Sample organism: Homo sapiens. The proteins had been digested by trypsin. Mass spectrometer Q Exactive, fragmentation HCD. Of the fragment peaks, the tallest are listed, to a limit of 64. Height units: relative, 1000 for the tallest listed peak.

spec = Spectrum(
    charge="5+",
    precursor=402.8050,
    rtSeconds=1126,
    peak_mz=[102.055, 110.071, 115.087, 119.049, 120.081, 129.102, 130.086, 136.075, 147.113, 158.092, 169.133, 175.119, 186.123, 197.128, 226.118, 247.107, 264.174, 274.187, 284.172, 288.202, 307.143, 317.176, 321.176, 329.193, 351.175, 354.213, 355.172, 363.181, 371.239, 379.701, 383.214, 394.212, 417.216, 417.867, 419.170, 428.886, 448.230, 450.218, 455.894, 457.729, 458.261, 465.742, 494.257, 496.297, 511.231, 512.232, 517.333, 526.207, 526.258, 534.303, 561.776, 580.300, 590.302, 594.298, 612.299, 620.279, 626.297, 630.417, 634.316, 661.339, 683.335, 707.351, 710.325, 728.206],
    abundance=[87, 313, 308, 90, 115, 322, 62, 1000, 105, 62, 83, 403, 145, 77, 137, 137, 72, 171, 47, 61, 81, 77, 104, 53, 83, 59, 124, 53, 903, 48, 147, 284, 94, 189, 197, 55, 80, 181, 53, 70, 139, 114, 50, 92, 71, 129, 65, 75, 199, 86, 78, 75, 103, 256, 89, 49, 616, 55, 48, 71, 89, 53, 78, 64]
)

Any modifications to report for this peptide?
Yes, this peptide has oxidation on M2.

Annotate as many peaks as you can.
102.06 Imm-E, 110.07 Imm-H, 136.08 Imm-Y, 158.09 y(1)-NH3, 169.13 int. PV-CO, 175.12 y(1), 186.12 y(3) 2+, 197.13 int. PV, 226.12 int. PQ, 274.19 y(2), 351.18 b(8) 3+, 354.21 y(3)-NH3, 355.17 b(3)-CH4SO, 371.24 y(3), 417.87 b(10) 3+, 419.17 b(3), 450.22 b(11) 3+, 457.73 b(7) 2+, 526.26 b(8) 2+, 534.30 y(4), 561.78 b(9) 2+, 626.30 b(10) 2+

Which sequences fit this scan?
RM[Oxidation]DERPIHAEPQYPVR (confidence 99%)